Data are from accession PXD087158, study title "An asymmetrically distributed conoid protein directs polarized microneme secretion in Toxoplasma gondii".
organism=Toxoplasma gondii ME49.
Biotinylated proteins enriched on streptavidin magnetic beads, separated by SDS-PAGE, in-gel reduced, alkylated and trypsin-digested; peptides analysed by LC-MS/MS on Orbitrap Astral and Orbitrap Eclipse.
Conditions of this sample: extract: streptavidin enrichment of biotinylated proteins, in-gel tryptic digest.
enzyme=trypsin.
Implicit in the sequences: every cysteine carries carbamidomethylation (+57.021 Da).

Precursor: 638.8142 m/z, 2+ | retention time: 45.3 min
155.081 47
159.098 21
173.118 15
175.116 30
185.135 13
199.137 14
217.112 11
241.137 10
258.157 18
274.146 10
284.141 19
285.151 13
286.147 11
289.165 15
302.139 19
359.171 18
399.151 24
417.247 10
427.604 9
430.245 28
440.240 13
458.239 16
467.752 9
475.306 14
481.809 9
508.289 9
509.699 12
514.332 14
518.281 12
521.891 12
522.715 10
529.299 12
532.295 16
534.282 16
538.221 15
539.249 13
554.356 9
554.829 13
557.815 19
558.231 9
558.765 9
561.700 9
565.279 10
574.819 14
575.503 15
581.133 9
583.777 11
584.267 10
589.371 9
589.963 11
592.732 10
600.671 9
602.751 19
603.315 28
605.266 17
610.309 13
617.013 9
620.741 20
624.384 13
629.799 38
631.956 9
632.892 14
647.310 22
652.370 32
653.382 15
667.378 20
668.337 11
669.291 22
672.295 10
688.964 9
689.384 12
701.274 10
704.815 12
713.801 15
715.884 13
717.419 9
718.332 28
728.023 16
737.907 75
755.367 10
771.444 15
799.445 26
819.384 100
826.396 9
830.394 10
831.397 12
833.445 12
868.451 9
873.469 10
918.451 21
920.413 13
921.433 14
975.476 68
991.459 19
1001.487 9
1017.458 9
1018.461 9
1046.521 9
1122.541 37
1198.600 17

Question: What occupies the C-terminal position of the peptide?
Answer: Arginine, i.e. R.

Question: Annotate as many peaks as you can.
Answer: 175.116 = y_1, 417.247 = y_3, 603.315 = y_5, 718.332 = y_6, 819.384 = y_7, 918.451 = y_8, 975.476 = y_9, 1122.541 = y_10, 610.309 = y_11++, 155.081 = b_2, 359.171 = b_4, 458.239 = b_5, 286.147 = y_2-H2O, 284.141 = b_3-H2O, 430.245 = a_5, 629.799 = prec-H2O++

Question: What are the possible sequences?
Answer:
1) GPFGVTDADLER [near certain, 99%]

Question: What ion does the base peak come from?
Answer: m/z: 819.384 | Ion: y_7 | Description: the last 7 residues (TDADLER), charge 1+

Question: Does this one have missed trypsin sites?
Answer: Zero missed sites.

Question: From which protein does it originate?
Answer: Uncharacterized protein (TGME49_313270, S8G2W7), residues 607 to 618.